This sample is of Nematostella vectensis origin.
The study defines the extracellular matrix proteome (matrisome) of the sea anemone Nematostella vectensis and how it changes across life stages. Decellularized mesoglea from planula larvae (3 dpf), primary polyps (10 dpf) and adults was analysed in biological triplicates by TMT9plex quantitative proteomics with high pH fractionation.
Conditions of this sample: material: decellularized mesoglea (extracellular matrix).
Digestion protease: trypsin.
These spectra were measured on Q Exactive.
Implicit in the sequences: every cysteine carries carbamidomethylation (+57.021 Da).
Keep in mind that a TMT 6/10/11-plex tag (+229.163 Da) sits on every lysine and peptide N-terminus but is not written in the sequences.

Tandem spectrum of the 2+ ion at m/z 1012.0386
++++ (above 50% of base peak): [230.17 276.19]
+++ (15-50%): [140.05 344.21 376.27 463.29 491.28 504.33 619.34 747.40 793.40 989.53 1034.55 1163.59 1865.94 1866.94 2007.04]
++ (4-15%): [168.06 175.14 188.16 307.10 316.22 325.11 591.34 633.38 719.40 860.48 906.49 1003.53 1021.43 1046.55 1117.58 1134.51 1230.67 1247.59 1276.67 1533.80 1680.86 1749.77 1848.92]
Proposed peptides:
* NFQQLEGAICEQK (prob. 0.99)
Monoisotopic mass: 2022.0610 Da
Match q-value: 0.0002
Source protein: Uncharacterized protein (NEMVEDRAFT_v1g221287, A7T2A4)
Organism: Nematostella vectensis
Residues the ladder does not order: none
Ion assignments: 230.17 whole tag | 344.21 b1 | 747.40 b4 | 376.27 y1 | 619.34 b3 | 491.28 b2 | 793.40 y4 | 1034.55 y7 | 504.33 y2 | 989.53 b6 | 1163.59 y8 | 463.29 a2 | 1117.58 b8 | 860.48 b5 | 633.38 y3 | 906.49 y5 | 1046.55 b7 | 316.22 a1 | 719.40 a4 | 591.34 a3 | 1276.67 y9 | 1230.67 b9